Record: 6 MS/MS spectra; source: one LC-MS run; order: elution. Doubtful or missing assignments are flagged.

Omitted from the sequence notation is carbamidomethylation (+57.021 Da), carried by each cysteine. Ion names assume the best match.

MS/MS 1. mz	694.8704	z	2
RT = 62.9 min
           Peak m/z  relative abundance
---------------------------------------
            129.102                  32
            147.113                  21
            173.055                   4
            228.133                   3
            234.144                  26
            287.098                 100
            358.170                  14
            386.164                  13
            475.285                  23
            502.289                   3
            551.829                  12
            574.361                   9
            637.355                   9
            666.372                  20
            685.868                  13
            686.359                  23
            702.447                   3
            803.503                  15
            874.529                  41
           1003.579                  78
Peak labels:
b3 287.098
y10 1003.579
y9 874.529
y1-H2O 129.102
y2 234.144
parent-NH3 2+ 686.359
y5 475.285
y1 147.113
y8 803.503
a4 358.170
b4 386.164
parent-H2O 2+ 685.868
y11 2+ 551.829
y13 2+ 637.355
y6 574.361
b2 173.055
int(VGA) 228.133
y7 702.447
y10 2+ 502.289
ID: N[Deamidated]GNVEATKVGALSK (prob. 99%)
Calculated monoisotopic mass: 1387.7307 Da; Protein: Thioredoxin (trxA, Q88CG6); Species: Pseudomonas putida; Precursor neutral mass: 1387.726 Da

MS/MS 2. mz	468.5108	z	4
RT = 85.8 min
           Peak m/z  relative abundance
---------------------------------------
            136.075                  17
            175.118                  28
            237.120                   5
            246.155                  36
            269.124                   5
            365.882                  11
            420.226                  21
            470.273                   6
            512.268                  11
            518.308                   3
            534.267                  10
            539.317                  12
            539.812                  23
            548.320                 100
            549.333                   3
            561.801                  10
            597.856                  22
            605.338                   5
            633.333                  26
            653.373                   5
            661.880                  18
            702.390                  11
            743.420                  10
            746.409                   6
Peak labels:
y2 246.155
y1 175.118
b5 633.333
y7 2+ 420.226
y9 2+ 512.268
y6 702.390
y10 2+ 561.801
b4 534.267
a5 605.338
b2-NH3 269.124
ID: ERFTVLVSPHVNKDAR at M+3 (prob. 99%)
Calculated monoisotopic mass: 1867.0064 Da; Protein: Small ribosomal subunit protein uS10 (rpsJ, Q88QN6); Species: Pseudomonas putida; Precursor neutral mass: 1870.014 Da (M+3 peak)

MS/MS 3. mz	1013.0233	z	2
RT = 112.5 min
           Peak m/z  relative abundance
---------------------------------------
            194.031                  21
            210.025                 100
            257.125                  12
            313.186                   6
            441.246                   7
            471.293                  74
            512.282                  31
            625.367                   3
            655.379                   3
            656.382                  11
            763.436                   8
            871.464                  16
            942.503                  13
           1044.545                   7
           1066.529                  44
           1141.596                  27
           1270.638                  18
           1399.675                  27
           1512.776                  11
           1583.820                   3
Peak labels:
y4 471.293
b5 512.282
y14 1399.675
y12 1141.596
y13 1270.638
y8 871.464
y9 942.503
int(QQ) 257.125
y15 1512.776
b4 441.246
b3 313.186
b6 625.367
ID: AIQQAIEEGAAANASQPQVK at M+1 (prob. 90%)
Calculated monoisotopic mass: 2023.0334 Da; Protein: Putrescine transport system permease protein PotI (spuH, Q88CK3); Species: Pseudomonas putida; Precursor neutral mass: 2024.032 Da (M+1 peak)

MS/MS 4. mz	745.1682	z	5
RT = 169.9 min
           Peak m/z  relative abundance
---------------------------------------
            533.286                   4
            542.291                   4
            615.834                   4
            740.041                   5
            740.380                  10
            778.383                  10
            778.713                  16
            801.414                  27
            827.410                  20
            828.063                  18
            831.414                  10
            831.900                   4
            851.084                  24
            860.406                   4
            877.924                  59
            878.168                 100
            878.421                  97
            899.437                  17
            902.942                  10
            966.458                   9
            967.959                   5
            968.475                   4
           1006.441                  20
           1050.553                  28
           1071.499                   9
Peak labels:
y23 3+ 851.084
y22 3+ 827.410
y16 2+ 899.437
y21 3+ 13C 778.713
y20 3+ 13C 740.380
y21 3+ 778.383
b9 1071.499
y20 3+ 740.041
y17 2+ 967.959
ID: LVADWNKDEVAFDAVIHHGDSDQLRGVCQQVAK at M+1 (prob. 55%)
Precursor neutral mass: 3720.805 Da (M+1 peak)

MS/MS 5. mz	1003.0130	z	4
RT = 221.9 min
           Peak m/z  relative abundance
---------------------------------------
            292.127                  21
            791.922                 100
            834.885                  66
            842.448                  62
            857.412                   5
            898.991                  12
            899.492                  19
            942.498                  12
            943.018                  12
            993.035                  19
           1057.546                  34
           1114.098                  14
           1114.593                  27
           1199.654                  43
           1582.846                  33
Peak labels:
y16 2+ 791.922
y17 2+ 842.448
y12 1199.654
y21 2+ 1057.546
y16 1582.846
y22 2+ 13C 1114.593
b2 292.127
y20 2+ 993.035
y18 2+ 13C 899.492
y22 2+ 1114.098
y19 2+ 942.498
y18 2+ 898.991
ID: YQTNQSQGASQLYQALIETSLTPTGQPDATKVAELAGK at M+1 (prob. 55%)
Precursor neutral mass: 4008.023 Da (M+1 peak)

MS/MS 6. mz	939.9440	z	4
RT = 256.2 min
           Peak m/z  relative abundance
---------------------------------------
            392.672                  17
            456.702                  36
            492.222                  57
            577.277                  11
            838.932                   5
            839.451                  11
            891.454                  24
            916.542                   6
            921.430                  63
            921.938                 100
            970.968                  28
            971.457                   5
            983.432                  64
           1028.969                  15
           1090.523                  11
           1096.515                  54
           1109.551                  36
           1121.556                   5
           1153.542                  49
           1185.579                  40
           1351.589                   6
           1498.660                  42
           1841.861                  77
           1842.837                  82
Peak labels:
y16 2+ 13C 921.938
y16 1841.861
b10 983.432
y16 2+ 921.430
b10 2+ 492.222
b11 1096.515
b12 1153.542
y13 1498.660
b9 2+ 456.702
y17 2+ 970.968
y7 891.454
b8 2+ 392.672
b12 2+ 577.277
y12 1351.589
ID: HSVGSGMQQALGYAEALDVPFVFSSNGDGFLFHDR at M+1 (prob. 90%)
Calculated monoisotopic mass: 3754.7474 Da; Protein: Type I restriction enzyme EcoAI R protein (hsdR, Q88DS9); Species: Pseudomonas putida; Precursor neutral mass: 3755.747 Da (M+1 peak)

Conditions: Origin (species): Pseudomonas putida KT2440. The study asks how loss of the tRNA pseudouridine synthases TruA or RluA changes the proteome of Pseudomonas putida, in relation to an elevated mutation frequency. Wild-type, truA deletion and rluA deletion strains were grown in three independent cultures each to mid-log phase and compared by label-free whole-cell proteomics. The proteins were cleaved with trypsin. MS instrument: LTQ Orbitrap XL.